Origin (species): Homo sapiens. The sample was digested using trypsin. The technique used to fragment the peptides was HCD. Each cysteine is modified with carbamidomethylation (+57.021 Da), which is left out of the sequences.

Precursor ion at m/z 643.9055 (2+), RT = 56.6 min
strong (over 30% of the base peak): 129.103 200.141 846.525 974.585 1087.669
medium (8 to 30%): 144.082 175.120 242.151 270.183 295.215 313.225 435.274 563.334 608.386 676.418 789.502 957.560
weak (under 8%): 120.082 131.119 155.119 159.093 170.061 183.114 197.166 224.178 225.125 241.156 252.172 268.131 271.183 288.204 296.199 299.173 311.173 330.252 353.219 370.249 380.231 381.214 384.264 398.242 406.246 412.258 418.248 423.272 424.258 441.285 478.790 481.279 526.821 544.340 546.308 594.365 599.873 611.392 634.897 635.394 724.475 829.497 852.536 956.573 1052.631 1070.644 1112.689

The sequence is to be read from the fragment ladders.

With m/z 643.9055 and charge 2+, the precursor has a neutral mass of 1285.796 Da.

In the y series, reading runs from the C-terminus and begins at water plus a proton (19.018):
y1 175.120: +156.102 = R
y2 288.204: +113.084 = L/I
y3 435.274: +147.070 = F
y4 563.334: +128.060 = Q
y5 676.418: +113.084 = L/I
y6 789.502: +113.084 = L/I
y7 846.525: +57.023 = G
y8 974.585: +128.060 = Q
y9 1087.669: +113.084 = L/I
Remaining mass between the last y ion and MH+: 199.13 = a mass that would fit A + K

Stepping through the b ions from the N-terminus, beginning from a proton (1.007):
b2 200.141: +199.134 = a mass that would fit A + K
b3 313.225: +113.084 = L/I
b4 441.285: +128.060 = Q
b6 611.392: +170.107 = a mass that would fit A + V, or G + L/I
b7 724.475: +113.083 = L/I
b8 852.536: +128.061 = Q
b10 1112.689: +260.153 = a mass that would fit F + L/I
Remaining mass between the last b ion and MH+ - H2O: 156.10 = R

Reading, N- to C-terminus: [199.134 Da]LQGLLQFLR (unresolved stretches are given as masses). L stands for leucine or isoleucine, which have the same mass.

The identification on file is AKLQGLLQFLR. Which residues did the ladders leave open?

AK weighs 199.132, for the gap of 199.134.
The whole peptide comes to 1285.787 Da, against 1285.796 measured.

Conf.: firm
Labelled peaks: {"175.120": "y1", "288.204": "y2", "435.274": "y3", "563.334": "y4", "676.418": "y5", "789.502": "y6", "846.525": "y7", "974.585": "y8", "1087.669": "y9", "544.340": "y9^2+", "608.386": "y10^2+", "200.141": "b2", "313.225": "b3", "441.285": "b4", "611.392": "b6", "724.475": "b7", "852.536": "b8", "1112.689": "b10", "418.248": "y3-NH3", "546.308": "y4-NH3", "829.497": "y7-NH3", "957.560": "y8-NH3", "1070.644": "y9-NH3", "599.873": "y10-NH3^2+", "183.114": "b2-NH3", "295.215": "b3-H2O", "296.199": "b3-NH3", "423.272": "b4-H2O", "424.258": "b4-NH3", "481.279": "b5-NH3", "594.365": "b6-NH3", "634.897": "prec-H2O^2+", "635.394": "prec-NH3^2+", "242.151": "int(LQ)", "299.173": "int(LQG)", "370.249": "int(KLQ)", "412.258": "int(LQGL)", "120.082": "imm F"}